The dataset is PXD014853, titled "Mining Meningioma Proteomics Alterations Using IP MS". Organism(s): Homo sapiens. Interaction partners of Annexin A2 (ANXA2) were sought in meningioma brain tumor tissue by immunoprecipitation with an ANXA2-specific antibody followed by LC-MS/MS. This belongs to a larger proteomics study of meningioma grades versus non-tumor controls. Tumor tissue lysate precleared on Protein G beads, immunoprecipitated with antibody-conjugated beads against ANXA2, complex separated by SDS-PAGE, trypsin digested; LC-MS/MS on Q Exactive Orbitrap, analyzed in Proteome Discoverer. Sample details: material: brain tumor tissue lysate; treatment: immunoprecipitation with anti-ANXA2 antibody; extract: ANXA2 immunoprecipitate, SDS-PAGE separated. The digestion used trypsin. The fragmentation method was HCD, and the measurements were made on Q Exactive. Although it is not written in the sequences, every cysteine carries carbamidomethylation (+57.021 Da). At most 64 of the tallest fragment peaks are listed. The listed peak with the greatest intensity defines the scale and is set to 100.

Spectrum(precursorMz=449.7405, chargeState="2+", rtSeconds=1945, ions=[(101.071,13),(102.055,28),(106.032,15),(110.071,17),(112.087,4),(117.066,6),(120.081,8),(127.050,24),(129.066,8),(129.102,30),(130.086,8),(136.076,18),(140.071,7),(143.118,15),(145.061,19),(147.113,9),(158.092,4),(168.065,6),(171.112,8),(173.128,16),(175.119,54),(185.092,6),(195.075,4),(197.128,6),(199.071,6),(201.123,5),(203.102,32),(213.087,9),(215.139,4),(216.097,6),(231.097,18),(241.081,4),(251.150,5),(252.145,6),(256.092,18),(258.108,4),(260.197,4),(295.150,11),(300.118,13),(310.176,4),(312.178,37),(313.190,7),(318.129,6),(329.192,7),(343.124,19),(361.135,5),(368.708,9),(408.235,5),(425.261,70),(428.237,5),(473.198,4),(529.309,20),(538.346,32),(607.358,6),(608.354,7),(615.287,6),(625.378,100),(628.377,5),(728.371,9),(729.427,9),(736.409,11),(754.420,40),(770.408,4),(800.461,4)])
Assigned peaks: 175.119 (y1 +R) | 312.178 (y2 +H) | 425.261 (y3 +I) | 538.346 (y4 +I) | 625.378 (y5 +S) | 313.190 (y5^2) | 754.420 (y6 +E) | 145.061 (b1 +(+43.01)-T) | 361.135 (b3 +ES) | 158.092 (y1-NH3) | 295.150 (y2-NH3) | 408.235 (y3-NH3) | 608.354 (y5-NH3) | 736.409 (y6-H2O) | 368.708 (y6-H2O^2) | 256.092 (b2-H2O) | 343.124 (b3-H2O) | 117.066 (a1) | 173.128 (internal-SI-CO) | 201.123 (internal-SI) | 251.150 (internal-IH) | 102.055 (E immonium) | 110.071 (H immonium) | 112.087 (R-NH3 immonium)
Best match: (+43.01)-TESIIHR
Assignment confidence: 90%
Modifications: carbamylation on the N-terminus
Formula: C37H63N13O13
Precursor mass error: -0.4 ppm
Bond coverage: 6 of 6
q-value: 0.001
Protein's organism: Homo sapiens